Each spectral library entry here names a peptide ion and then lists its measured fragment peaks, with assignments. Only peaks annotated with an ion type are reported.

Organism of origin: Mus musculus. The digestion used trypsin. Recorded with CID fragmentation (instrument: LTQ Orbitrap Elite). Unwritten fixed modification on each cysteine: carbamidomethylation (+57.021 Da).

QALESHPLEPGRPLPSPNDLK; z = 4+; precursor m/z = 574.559
[
(225.099,3) (internal SH)
(242.187,4) (y2-H2O+)
(243.135,8) (internal LE)
(260.198,39) (y2+)
(295.177,2) (b3-H2O+)
(296.161,11) (b3-NH3+)
(324.660,5) (b6-H2O++)
(327.133,2) (internal PND)
(340.189,3) (internal PLE)
(424.220,21) (b4-H2O+)
(425.204,13) (b4-NH3+)
(429.729,6) (b8-H2O++)
(430.910,12) (y12+++)
(442.231,2) (b4+)
(494.250,17) (b9-H2O++)
(494.746,19) (b9-NH3++)
(511.250,2) (b5-H2O+)
(524.784,13) (y19++++)
(525.036,18) (y19++++ isotope)
(525.286,16) (y19++++ 2nd isotope)
(543.972,48) (y15+++)
(544.305,54) (y15+++ isotope)
(570.056,23) (parent-H2O++++)
(570.307,18) (parent-NH3++++)
(586.319,5) (y5+)
(589.662,4) (y16+++)
(618.669,100) (y17+++)
(645.863,49) (y12++)
(648.312,26) (b6-H2O+)
(661.683,45) (y18+++)
(666.327,3) (b6+)
(679.347,10) (b19+++)
(699.377,25) (y19+++)
(710.385,12) (y13++)
(754.902,4) (b14-NH3++)
(755.402,4) (b14-NH3++ isotope)
(766.929,2) (y14++)
(767.425,3) (y14++ isotope)
(770.409,2) (y7+)
(815.454,27) (y15++)
(980.547,3) (y9+)
(988.473,6) (b9-NH3+)
(1010.008,3) (b19-NH3++)
]
Confidence: 0.99

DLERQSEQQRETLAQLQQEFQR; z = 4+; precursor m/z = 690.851
[
(242.150,3) (internal QL)
(303.178,6) (y2+)
(345.173,3) (y5-H2O++)
(354.177,3) (y5++)
(370.208,3) (internal QLQ)
(386.169,2) (internal EQQ)
(409.202,4) (y6-H2O++)
(418.206,5) (y6++)
(441.246,2) (internal AQLQ)
(450.247,25) (y3+)
(466.239,4) (y7-NH3++)
(474.751,12) (y7++)
(530.267,2) (y8-NH3++)
(530.768,2) (y8-NH3++ isotope)
(538.606,1) (b13+++)
(538.781,3) (y8++)
(538.938,1) (b13+++ isotope)
(562.281,11) (b14+++)
(579.290,27) (y4+)
(604.967,20) (b15+++)
(635.813,1) (b10++)
(642.663,36) (b16+++)
(707.349,53) (y5+)
(728.035,17) (b18+++)
(750.857,5) (b12++)
(771.049,25) (b19+++)
(807.399,26) (b13++)
(817.402,2) (y6-H2O+)
(818.383,10) (y6-NH3+)
(820.071,7) (b20+++)
(835.407,32) (y6+)
(842.917,27) (b14++)
(862.762,13) (b21+++)
(898.429,1) (b15-NH3++)
(906.947,100) (b15++)
(931.467,3) (y7-NH3+)
(948.490,10) (y7+)
(963.489,24) (b16++)
(1027.520,14) (b17++)
(1156.065,3) (b19++)
]
Confidence: 0.99